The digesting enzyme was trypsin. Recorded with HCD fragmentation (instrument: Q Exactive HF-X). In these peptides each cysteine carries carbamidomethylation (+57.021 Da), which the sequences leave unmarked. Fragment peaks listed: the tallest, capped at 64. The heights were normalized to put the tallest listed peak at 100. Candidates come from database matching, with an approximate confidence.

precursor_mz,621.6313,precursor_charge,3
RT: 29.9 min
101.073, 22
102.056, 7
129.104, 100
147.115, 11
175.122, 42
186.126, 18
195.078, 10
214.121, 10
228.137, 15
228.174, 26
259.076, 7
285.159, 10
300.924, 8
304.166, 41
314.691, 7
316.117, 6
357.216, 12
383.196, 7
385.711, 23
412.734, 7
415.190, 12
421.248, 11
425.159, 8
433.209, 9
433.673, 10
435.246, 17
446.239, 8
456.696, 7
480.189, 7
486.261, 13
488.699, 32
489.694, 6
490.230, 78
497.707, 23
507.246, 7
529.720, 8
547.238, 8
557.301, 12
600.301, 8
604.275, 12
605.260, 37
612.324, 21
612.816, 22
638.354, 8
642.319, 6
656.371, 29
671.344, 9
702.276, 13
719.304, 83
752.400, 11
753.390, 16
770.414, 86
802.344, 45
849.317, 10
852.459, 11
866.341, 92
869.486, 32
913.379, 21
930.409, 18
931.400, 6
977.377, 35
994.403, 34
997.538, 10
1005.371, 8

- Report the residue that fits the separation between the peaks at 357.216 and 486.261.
  The residue mass of glutamate (E) is 129.043, which matches the gap of 129.045.

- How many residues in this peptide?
  Residues: 16.

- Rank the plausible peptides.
  VKEEGLNVQM(+15.99)NDGEER
How sure: 98%

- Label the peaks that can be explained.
  866.341 y7+ | 770.414 b7+ | 719.304 y6+ | 490.230 y4+ | 802.344 y7-CH4SO+ | 175.122 y1+ | 304.166 y2+ | 605.260 y5+ | 977.377 y8-NH3+ | 994.403 y8+ | 869.486 b8+ | 488.699 y8-H2O++ | 656.371 b6+ | 228.174 b2+ | 385.711 b7++ | 497.707 y8++ | 101.073 immonium Q | 186.126 int(NV-CO) | 930.409 y8-CH4SO+ | 435.246 b8++ | 753.390 b7-NH3+ | 228.137 int(LN) | 702.276 y6-NH3+ | 486.261 b4+ | 357.216 b3+ | 852.459 b8-NH3+ | 752.400 b7-H2O+ | 997.538 b9+ | 849.317 y7-NH3+ | 214.121 int(NV) | 433.673 y7++ | 285.159 int(GLN) | 433.209 y3+ | 425.159 y7-NH3++ | 638.354 b6-H2O+ | 600.301 p-CH4SO+++ | 547.238 y9++ | 102.056 immonium E | 316.117 int(EEG)

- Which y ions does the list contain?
  y1, y2, y3, y4, y5, y6, y7, y8 and y9.

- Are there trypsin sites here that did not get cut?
  1, located after K2.

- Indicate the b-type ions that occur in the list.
  b2, b3, b4, b6, b7, b8 and b9.

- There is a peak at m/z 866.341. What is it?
  The peak at m/z 866.341 comes from y7+, that is, the last 7 residues (MNDGEER), charge 1+.